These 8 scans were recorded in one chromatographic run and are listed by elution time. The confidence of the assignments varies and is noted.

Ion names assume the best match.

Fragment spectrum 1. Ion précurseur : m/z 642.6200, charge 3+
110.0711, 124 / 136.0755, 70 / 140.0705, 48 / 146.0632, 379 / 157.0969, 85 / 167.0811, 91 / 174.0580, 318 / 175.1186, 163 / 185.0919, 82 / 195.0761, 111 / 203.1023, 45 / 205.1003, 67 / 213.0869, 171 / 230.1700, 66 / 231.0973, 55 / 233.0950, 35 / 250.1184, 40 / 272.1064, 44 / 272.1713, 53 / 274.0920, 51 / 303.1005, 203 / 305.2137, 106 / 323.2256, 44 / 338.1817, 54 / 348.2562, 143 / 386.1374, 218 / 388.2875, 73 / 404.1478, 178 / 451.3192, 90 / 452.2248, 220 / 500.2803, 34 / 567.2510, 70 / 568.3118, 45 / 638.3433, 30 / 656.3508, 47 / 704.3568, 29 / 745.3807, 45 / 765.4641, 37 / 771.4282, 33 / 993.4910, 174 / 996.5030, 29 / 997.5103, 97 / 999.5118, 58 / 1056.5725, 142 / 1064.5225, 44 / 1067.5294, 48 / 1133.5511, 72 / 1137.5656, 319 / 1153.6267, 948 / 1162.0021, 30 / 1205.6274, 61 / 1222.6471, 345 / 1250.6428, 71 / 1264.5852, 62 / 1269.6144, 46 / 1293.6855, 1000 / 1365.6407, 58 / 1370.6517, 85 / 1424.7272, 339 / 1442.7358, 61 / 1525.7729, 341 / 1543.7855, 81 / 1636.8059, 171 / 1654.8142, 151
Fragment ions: immonium Y (136.0755); a1 (146.0632); b1 (174.0580); y1 (175.1186); ET-CO internal (203.1023); TM-CO internal (205.1003); ET-H2O internal (213.0869); ET internal (231.0973); TM internal (233.0950); b2 (303.1005); intact tag (305.2137); y2 (338.1817); b3-H2O (386.1374); b3 (404.1478); y3 (452.2248); y5++ (500.2803); y4 (567.2510); y7-H2O++ (568.3118); y6 (1056.5725); y7 (1153.6267); y8-H3PO4 (1222.6471); y9-H3PO4 (1293.6855); y10-H3PO4 (1424.7272); y11-H3PO4 (1525.7729); y12-H3PO4 (1654.8142)
ID: [Acetyl]-METMAS[Phospho]PGK[TMTpro]DNYR (prob. 98%)
Error: -0.2 ppm; Bond coverage: 10 of 12; Order not fixed by the main ion series: M4-S6

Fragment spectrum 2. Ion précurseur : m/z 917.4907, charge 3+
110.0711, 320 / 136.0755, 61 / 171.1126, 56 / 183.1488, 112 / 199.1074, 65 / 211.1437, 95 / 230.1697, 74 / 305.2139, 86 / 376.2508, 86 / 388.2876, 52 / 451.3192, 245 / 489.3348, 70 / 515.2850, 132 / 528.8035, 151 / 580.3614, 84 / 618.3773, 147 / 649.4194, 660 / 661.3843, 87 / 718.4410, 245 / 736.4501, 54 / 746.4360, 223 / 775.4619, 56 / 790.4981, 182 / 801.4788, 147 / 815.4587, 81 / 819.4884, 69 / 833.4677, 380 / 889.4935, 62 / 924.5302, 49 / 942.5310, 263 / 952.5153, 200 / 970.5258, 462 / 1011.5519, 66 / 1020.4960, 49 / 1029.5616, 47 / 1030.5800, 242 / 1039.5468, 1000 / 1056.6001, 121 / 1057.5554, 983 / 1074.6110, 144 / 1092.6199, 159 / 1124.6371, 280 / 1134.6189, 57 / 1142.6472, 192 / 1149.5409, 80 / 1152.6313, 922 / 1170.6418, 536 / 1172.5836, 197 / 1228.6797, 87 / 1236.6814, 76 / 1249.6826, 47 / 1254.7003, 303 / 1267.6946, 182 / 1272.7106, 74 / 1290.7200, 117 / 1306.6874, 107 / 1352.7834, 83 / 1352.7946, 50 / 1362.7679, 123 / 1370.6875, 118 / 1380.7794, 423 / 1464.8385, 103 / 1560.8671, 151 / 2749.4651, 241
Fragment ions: immonium H (110.0711); PT-CO internal (171.1126); LP-CO internal (183.1488); PT internal (199.1074); LP internal (211.1437); intact tag (305.2139); b1 (376.2508); y1 (451.3192); b2 (489.3348); b3 (618.3773); y3 (649.4194); y4-H2O (718.4410); y4 (736.4501); b4 (746.4360); b5-H2O (815.4587); y5-H2O (819.4884); b5 (833.4677); y6 (924.5302); a6 (942.5310); b6-H2O (952.5153); b6 (970.5258); a7 (1029.5616); b7-H2O (1039.5468); b7 (1057.5554); y8-H2O (1074.6110); y8 (1092.6199); a8 (1142.6472); b8-H2O (1152.6313); b8 (1170.6418); b9-H2O (1249.6826); b9 (1267.6946); y10-H3PO4 (1272.7106); a10 (1352.7834); b10-H2O (1362.7679); y10 (1370.6875); b10 (1380.7794); b12-H3PO4 (1560.8671)
ID: [TMTpro]-ALEQSHSLPLPT[Phospho]PASTSPTK[TMTpro] (prob. 75%) or [TMTpro]-ALEQSHSLPLPTPASTS[Phospho]PTK[TMTpro] (prob. 10%) or [TMTpro]-ALEQSHSLPLPTPAST[Phospho]SPTK[TMTpro] (prob. 10%) or [TMTpro]-ALEQSHSLPLPTPAS[Phospho]TSPTK[TMTpro] (prob. 5%)
Too few site-determining ions to place the modification firmly.

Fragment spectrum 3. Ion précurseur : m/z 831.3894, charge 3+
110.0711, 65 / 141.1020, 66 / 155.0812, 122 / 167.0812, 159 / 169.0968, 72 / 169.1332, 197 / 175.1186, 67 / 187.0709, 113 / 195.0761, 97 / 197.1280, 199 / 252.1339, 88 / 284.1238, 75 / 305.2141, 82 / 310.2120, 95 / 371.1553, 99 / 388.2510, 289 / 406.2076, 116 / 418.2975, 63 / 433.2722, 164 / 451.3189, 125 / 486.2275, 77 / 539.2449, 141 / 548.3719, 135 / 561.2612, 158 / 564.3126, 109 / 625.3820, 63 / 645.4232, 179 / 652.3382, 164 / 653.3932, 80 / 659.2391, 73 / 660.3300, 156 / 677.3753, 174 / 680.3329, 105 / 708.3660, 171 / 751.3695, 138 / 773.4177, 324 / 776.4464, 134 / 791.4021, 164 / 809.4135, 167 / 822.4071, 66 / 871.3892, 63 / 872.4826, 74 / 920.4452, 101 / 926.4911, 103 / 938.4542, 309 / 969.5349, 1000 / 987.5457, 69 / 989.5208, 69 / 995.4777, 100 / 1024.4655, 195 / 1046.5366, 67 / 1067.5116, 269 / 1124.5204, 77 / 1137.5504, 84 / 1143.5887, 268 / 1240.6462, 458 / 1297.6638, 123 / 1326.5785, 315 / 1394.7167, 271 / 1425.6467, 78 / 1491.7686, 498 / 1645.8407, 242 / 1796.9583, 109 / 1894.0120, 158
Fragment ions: y1 (175.1186); intact tag (305.2141); PVL internal (310.2120); b1 (433.2722); y5-H3PO4 (561.2612); b2 (564.3126); y5 (659.2391); y6-H3PO4 (660.3300); b4 (708.3660); y7-H3PO4 (773.4177); b5-H2O (791.4021); b5 (809.4135); y7 (871.3892); y8-H3PO4 (872.4826); b6-H2O (920.4452); b6 (938.4542); y9-H3PO4 (969.5349); b7 (995.4777); y9 (1067.5116); b8 (1124.5204); b10 (1326.5785); b11 (1425.6467)
ID: [TMTpro]-QMGSTEGESDVPVLVTSES[Phospho]R (prob. 45%) or [TMTpro]-QMGSTEGESDVPVLVTS[Phospho]ESR (prob. 35%) or [TMTpro]-QMGSTEGESDVPVLVT[Phospho]SESR (prob. 20%)
Too few site-determining ions to place the modification firmly.

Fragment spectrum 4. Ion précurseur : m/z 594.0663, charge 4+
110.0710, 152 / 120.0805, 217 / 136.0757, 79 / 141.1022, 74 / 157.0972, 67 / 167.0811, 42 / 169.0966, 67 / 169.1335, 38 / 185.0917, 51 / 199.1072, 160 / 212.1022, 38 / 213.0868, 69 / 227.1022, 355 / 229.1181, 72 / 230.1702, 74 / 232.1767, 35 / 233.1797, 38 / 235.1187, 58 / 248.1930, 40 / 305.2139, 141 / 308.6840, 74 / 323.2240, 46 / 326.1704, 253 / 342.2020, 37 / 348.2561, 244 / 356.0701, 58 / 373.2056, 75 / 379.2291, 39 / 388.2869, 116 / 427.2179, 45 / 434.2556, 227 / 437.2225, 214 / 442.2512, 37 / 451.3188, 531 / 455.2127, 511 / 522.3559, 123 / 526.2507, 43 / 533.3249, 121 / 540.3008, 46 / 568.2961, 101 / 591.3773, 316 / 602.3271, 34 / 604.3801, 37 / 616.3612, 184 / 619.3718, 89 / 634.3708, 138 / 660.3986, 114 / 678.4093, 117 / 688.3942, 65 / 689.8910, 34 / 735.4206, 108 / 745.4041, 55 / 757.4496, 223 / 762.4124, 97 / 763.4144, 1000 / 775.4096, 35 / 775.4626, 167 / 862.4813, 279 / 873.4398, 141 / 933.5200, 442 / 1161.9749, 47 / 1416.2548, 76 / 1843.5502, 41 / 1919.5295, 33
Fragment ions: AP-CO internal (141.1022); PS-CO internal (157.0972); PS-H2O internal (167.0811); AP internal (169.0966); PS internal (185.0917); PE-CO internal (199.1072); PE internal (227.1022); EV internal (229.1181); intact tag (305.2139); PEV internal (326.1704); VEI internal (342.2020); EIPS internal (427.2179); b1 (434.2556); y5++ (437.2225); y1 (451.3188); PEVE internal (455.2127); y2 (522.3559); b2 (533.3249); PEVEI internal (568.2961); y3-H3PO4 (591.3773); b3-H2O (616.3612); b3 (634.3708); y4-H3PO4 (678.4093); a4 (735.4206); b4-H2O (745.4041); b4 (763.4144); y5-H3PO4 (775.4626); b5 (862.4813); y5 (873.4398); b6 (933.5200)
ID: [TMTpro]-EVTEVAPEVEIPSS[Phospho]AK[TMTpro] (prob. 90%) or [TMTpro]-EVTEVAPEVEIPS[Phospho]SAK[TMTpro] (prob. 10%)
Too few site-determining ions to place the modification firmly.
Error: -0.5 ppm; Bond coverage: 9 of 15; Order not fixed by the main ion series: P7-I11, P12-S14

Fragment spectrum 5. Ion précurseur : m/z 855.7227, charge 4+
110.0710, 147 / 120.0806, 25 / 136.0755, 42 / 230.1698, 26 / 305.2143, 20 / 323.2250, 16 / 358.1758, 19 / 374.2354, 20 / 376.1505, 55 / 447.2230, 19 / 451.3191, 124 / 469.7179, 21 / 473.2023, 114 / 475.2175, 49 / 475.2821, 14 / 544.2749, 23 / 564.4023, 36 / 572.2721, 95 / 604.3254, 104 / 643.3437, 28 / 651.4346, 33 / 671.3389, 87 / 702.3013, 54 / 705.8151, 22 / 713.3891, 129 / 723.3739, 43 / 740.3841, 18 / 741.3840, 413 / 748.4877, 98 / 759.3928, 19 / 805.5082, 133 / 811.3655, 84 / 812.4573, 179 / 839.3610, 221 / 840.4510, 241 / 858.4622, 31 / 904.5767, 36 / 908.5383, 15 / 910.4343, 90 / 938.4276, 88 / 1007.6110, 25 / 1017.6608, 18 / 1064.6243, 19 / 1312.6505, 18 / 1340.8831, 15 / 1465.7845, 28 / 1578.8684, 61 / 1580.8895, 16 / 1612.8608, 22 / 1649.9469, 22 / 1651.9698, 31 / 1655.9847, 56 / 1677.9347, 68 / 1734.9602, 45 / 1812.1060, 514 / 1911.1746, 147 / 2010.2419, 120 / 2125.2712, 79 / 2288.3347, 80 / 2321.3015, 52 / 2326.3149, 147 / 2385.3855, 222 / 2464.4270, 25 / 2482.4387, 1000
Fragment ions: immonium H (110.0710); immonium Y (136.0755); intact tag (305.2143); PPY internal (358.1758); PYD internal (376.1505); y1 (451.3191); b5++ (469.7179); PPYD internal (473.2023); PYDV internal (475.2175); b2-H3PO4 (475.2821); y2 (564.4023); PPYDV internal (572.2721); b3-H3PO4 (604.3254); y3 (651.4346); PPYDVV internal (671.3389); b3 (702.3013); b9++ (705.8151); b4-H3PO4 (741.3840); y4 (748.4877); y5 (805.5082); a4 (811.3655); b4 (839.3610); b5-H3PO4 (840.4510); y6 (904.5767); a5 (910.4343); b5 (938.4276); y7 (1017.6608); b9-H3PO4 (1312.6505); y10 (1340.8831); y14 (1812.1060); y15 (1911.1746); y16 (2010.2419); y17 (2125.2712); y18 (2288.3347); y19 (2385.3855); y20-H2O (2464.4270); y20 (2482.4387)
ID: [TMTpro]-S[Phospho]TEHVPPYDVVPSMRPIILVGPSLK[TMTpro] (prob. 90%) or [TMTpro]-ST[Phospho]EHVPPYDVVPSMRPIILVGPSLK[TMTpro] (prob. 5%)
Too few site-determining ions to place the modification firmly.
Error: +0.9 ppm; Bond coverage: 17 of 24; Order not fixed by the main ion series: S1-E3, P12-R15, P16-I18

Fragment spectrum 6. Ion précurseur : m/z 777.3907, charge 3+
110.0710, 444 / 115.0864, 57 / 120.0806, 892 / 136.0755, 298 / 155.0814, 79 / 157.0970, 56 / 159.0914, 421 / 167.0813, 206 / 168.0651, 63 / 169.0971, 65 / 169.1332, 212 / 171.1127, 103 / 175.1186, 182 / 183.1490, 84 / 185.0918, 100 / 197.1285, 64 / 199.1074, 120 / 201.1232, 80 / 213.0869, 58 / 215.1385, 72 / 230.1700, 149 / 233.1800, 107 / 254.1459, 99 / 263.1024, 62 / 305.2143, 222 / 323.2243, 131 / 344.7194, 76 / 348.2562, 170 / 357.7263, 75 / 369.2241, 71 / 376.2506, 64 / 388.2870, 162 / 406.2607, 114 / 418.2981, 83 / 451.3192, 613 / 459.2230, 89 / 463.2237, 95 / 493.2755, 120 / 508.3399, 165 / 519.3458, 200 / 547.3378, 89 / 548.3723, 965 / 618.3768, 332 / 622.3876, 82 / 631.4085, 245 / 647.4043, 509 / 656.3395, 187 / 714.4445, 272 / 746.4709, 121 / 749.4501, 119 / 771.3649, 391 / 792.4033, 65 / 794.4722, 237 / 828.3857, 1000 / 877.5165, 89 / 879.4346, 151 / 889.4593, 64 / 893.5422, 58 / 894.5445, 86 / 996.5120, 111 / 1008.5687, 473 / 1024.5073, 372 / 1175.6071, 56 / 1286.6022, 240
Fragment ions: immonium F (120.0806); immonium Y (136.0755); GP internal (155.0814); PV-CO internal (169.1332); PV internal (197.1285); LT internal (215.1385); FD internal (263.1024); intact tag (305.2143); y1 (451.3192); PVFD internal (459.2230); b2 (493.2755); y2 (548.3723); y3-H3PO4 (631.4085); b3 (656.3395); b4 (771.3649); b5 (828.3857); a7 (996.5120); b7 (1024.5073); b9 (1286.6022)
ID: [TMTpro]-GMYDGPVFDLTTT[Phospho]PK[TMTpro] (prob. 90%)
Error: -2.6 ppm; Bond coverage: 8 of 14; Order not fixed by the main ion series: G1-M2, P6-V7, F8-D9, L10-T13

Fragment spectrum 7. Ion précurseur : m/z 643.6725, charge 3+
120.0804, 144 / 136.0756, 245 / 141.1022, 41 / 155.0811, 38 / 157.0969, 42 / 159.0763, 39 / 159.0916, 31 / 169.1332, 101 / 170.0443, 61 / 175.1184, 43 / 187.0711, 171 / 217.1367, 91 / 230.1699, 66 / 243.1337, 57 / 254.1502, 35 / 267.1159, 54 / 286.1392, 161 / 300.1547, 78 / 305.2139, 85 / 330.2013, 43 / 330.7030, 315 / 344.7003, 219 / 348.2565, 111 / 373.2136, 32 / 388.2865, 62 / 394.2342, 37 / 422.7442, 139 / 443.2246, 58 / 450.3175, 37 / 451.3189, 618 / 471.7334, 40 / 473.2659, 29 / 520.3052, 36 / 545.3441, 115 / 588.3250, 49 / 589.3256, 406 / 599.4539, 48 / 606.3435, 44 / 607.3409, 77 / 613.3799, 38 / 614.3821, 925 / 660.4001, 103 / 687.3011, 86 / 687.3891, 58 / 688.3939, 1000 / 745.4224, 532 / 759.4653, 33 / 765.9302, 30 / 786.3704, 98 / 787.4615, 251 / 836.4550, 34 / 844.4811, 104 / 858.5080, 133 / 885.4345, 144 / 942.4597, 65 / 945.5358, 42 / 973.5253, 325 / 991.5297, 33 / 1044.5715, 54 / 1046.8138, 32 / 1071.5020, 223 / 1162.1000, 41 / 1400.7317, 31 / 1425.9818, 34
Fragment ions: immonium Y (136.0756); VG internal (157.0969); TG internal (159.0763); GE internal (187.0711); EL internal (243.1337); VGE internal (286.1392); GEL internal (300.1547); intact tag (305.2139); y3++ (373.2136); y1 (451.3189); b3 (520.3052); b4-H3PO4 (589.3256); y2 (614.3821); b4 (687.3011); b5-H3PO4 (688.3939); y3 (745.4224); b5 (786.3704); b6-H3PO4 (787.4615); b7-H3PO4 (844.4811); y4 (858.5080); b6 (885.4345); b7 (942.4597); b8-H3PO4 (973.5253); y6 (1044.5715); b8 (1071.5020)
ID: [TMTpro]-GTGS[Phospho]VVGELMYK[TMTpro] (prob. 98%)
Error: -1.0 ppm; Bond coverage: 9 of 11; Order not fixed by the main ion series: G1-G3

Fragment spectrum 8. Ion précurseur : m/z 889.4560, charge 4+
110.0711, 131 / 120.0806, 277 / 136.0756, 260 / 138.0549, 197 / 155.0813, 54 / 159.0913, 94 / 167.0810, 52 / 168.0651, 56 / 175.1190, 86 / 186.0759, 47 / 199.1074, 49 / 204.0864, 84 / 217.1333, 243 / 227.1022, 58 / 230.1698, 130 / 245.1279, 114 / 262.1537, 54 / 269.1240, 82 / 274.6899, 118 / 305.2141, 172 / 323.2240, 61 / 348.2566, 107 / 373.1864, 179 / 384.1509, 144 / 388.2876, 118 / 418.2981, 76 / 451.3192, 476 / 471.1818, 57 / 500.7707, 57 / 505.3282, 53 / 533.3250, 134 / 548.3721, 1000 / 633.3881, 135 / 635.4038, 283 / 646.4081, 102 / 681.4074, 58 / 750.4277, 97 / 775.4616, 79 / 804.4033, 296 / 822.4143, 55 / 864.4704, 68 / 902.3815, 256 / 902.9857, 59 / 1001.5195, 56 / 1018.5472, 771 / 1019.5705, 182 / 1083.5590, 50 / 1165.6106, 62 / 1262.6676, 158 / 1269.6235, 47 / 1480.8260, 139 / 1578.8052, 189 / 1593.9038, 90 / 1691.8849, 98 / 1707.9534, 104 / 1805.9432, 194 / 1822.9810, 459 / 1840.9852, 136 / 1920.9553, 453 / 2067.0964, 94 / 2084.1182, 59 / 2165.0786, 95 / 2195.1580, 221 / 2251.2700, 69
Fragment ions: immonium F (120.0806); PG internal (155.0813); PF-CO internal (217.1333); PF internal (245.1279); PGN internal (269.1240); y2++ (274.6899); intact tag (305.2141); PFQ internal (373.1864); PGND internal (384.1509); b1 (418.2981); y1 (451.3192); PGNDS internal (471.1818); y7-H2O++ (500.7707); a2 (505.3282); b2 (533.3250); y2 (548.3721); y3 (635.4038); y4 (750.4277); K[TMTpro]LND internal (775.4616); b5-H3PO4 (804.4033); y5 (864.4704); b5 (902.3815); y7-NH3 (1001.5195); y7 (1018.5472); y8 (1165.6106); y9 (1262.6676); b8-H3PO4 (1480.8260); b8 (1578.8052); b9-H3PO4 (1593.9038); b9 (1691.8849); b10-H3PO4 (1707.9534); b10 (1805.9432); b11-H3PO4 (1822.9810); b11 (1920.9553); b13-H3PO4 (2067.0964); b13 (2165.0786); b14-H3PO4 (2195.1580)
ID: [TMTpro]-LDS[Phospho]SDPFK[TMTpro]LNDPFQPFPGNDSPK[TMTpro] (prob. 55%) or [TMTpro]-LDSS[Phospho]DPFK[TMTpro]LNDPFQPFPGNDSPK[TMTpro] (prob. 45%)
Too few site-determining ions to place the modification firmly.

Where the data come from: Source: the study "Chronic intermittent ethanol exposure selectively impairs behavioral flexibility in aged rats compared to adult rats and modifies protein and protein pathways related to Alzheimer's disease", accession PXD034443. The sample analysed here came from Rattus norvegicus. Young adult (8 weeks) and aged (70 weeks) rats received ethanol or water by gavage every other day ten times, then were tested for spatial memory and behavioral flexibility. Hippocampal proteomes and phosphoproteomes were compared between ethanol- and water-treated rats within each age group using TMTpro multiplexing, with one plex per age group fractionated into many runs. Sample conditions: material: hippocampus; time: aged (70 weeks old at start); extract: phosphopeptide enrichment; tmt mix: ethanol gavage and water gavage rats; fraction: 4. The proteins had been digested by trypsin. Recorded on Q Exactive HF.